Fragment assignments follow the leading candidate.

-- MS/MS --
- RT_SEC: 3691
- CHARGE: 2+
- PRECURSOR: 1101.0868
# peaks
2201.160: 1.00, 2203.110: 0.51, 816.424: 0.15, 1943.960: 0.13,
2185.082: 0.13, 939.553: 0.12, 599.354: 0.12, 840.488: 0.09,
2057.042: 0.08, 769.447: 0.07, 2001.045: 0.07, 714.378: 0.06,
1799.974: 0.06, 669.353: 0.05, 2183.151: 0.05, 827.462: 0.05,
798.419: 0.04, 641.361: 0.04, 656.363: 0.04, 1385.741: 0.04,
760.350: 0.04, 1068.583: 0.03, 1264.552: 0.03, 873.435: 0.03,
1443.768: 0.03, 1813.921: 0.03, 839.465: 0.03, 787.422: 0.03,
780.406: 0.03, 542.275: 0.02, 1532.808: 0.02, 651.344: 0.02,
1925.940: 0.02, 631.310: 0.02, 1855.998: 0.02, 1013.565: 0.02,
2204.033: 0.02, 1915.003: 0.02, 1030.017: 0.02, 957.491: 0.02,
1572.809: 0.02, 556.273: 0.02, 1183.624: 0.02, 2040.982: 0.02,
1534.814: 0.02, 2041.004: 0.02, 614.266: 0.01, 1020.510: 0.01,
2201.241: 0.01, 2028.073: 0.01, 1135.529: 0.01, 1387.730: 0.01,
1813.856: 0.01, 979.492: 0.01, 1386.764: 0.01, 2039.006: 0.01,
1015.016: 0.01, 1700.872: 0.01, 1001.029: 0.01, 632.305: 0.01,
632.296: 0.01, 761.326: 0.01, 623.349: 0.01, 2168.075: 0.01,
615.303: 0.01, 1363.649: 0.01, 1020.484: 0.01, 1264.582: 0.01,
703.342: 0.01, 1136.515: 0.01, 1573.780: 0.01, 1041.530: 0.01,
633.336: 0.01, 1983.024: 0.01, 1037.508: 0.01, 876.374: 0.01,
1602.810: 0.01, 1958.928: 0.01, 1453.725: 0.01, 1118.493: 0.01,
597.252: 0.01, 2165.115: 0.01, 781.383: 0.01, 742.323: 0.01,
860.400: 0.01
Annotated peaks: 599.354 -> y5; 714.378 -> y6 +D; 827.462 -> y7 +L; 1013.565 -> y9 +SV; 1385.741 -> y12 +PQF; 1532.808 -> y13 +F; 1799.974 -> y16 +PGL; 2001.045 -> y19 +SGG; 1001.029 -> y19^2; 556.273 -> b7; 669.353 -> b8 +L; 816.424 -> b9 +F; 1041.530 -> b11 +PQ; 1602.810 -> b16; 1983.024 -> y19-H2O; 651.344 -> b8-H2O; 798.419 -> b9-H2O; 641.361 -> a8; 2201.160 -> prec
Best candidate: LSSGGPGLFPQFSVLDPEVVR, 0.99
Modifications: none; Formula: C101H157N25O30; Theoretical neutral mass: 2200.1528 Da; Precursor error: +2.8 ppm; Explained intensity: 46%; Bonds covered: 10 of 20; Stretches of unproven order: L1-S2, S3-G5, P6-G7, P10-Q11, S13-V14, P17-R21

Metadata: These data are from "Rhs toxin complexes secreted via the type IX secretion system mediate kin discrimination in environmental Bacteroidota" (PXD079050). The sample material stems from Chryseobacterium nematophagum. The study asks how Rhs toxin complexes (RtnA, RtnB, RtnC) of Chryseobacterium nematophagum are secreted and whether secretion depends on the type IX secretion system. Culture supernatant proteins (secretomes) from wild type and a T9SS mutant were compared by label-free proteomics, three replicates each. Digested with trypsin. The measurements were made on timsTOF HT.